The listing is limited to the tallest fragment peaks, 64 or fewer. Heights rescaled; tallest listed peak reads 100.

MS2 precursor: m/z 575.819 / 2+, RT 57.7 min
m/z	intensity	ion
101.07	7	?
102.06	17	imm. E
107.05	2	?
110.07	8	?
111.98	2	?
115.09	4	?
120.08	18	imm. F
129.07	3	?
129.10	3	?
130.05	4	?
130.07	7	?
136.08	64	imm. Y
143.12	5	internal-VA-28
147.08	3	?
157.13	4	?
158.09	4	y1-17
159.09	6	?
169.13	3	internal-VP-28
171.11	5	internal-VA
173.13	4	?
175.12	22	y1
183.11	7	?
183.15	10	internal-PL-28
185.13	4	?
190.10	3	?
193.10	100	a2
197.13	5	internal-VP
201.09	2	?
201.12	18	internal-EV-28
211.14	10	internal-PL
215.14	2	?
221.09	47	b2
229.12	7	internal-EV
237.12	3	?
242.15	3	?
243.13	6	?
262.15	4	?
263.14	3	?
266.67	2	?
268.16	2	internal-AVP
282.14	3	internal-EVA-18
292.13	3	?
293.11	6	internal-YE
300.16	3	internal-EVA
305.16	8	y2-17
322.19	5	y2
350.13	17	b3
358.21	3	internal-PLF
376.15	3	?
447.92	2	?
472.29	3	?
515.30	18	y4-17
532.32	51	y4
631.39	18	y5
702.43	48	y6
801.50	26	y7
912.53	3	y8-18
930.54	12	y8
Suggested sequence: GYEVAVPLFR (confidence 99%)
Modifications: none
Elemental formula: C55H83N13O14
Monoisotopic mass: 1149.6182 Da
Intensity explained: 84%
Bond coverage: 7 of 9
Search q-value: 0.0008

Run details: Origin (species): Synechococcus elongatus PCC 7942 = FACHB-805. Proteolysis: trypsin. MS instrument: Q Exactive.